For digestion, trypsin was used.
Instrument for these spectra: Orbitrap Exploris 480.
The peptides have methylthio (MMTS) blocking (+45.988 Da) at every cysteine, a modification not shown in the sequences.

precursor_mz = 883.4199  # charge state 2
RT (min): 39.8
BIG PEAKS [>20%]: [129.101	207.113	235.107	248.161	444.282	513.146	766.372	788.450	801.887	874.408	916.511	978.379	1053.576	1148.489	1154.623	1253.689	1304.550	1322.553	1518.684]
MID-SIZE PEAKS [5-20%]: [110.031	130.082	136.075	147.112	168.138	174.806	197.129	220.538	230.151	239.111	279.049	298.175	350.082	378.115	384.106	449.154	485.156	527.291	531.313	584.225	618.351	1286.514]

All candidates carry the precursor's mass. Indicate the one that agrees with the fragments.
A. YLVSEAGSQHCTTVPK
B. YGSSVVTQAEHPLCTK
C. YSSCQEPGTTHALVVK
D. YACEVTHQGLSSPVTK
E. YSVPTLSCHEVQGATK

Which one? D, YACEVTHQGLSSPVTK.

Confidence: almost certain, 99%
Annotation:
129.101  y1-H2O
136.075  Y immonium
147.112  y1
197.129  internal PV
207.113  a2
230.151  y2-H2O
235.107  b2
248.161  y2
279.049  internal CE
298.175  internal PVT
350.082  internal ACE
378.115  internal CEV
384.106  b3
444.282  y4
449.154  internal ACEV
485.156  a4
513.146  b4
527.291  y10++
531.313  y5
618.351  y6
766.372  y14++
788.450  y8
801.887  y15++
874.408  p-H2O++
916.511  y9
978.379  b8
1053.576  y10
1148.489  b10
1154.623  y11
1253.689  y12
1304.550  b12-H2O
1322.553  b12
1518.684  b14